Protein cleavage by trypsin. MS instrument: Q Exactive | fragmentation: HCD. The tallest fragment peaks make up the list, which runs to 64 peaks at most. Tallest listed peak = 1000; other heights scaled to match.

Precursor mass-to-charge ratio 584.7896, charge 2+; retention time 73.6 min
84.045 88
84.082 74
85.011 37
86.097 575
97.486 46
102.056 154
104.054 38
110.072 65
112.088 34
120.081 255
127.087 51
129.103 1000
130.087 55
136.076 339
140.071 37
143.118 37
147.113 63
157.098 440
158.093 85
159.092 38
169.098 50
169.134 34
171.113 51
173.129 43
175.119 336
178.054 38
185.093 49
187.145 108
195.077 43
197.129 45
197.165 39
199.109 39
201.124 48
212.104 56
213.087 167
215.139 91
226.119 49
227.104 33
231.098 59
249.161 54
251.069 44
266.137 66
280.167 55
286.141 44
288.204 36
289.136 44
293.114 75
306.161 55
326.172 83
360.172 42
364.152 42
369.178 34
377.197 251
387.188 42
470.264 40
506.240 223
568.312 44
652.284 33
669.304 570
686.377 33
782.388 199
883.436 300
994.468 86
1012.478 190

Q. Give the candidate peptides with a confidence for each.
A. GVETLYEAMR - 99%

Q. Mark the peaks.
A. 84.045 is Imm-E-18; 86.097 is Imm-L/I; 102.056 is Imm-E; 104.054 is Imm-M; 112.088 is Imm-R-17; 129.103 is a2; 136.076 is Imm-Y; 157.098 is b2; 158.093 is y1-17; 175.119 is y1; 187.145 is internal TL-28; 197.129 is internal TL-18; 213.087 is internal ET-18; 215.139 is internal TL; 231.098 is internal ET; 286.141 is b3; 289.136 is y2-17; 293.114 is internal YE; 306.161 is y2; 360.172 is y3-17; 364.152 is internal YEA; 369.178 is b4-18; 377.197 is y3; 387.188 is b4; 506.240 is y4; 669.304 is y5; 782.388 is y6; 883.436 is y7; 1012.478 is y8

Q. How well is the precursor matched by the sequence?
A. Taking 584.7870 as the calculated m/z, the error equals +4.5 ppm.

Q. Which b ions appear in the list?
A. b2, b3 and b4.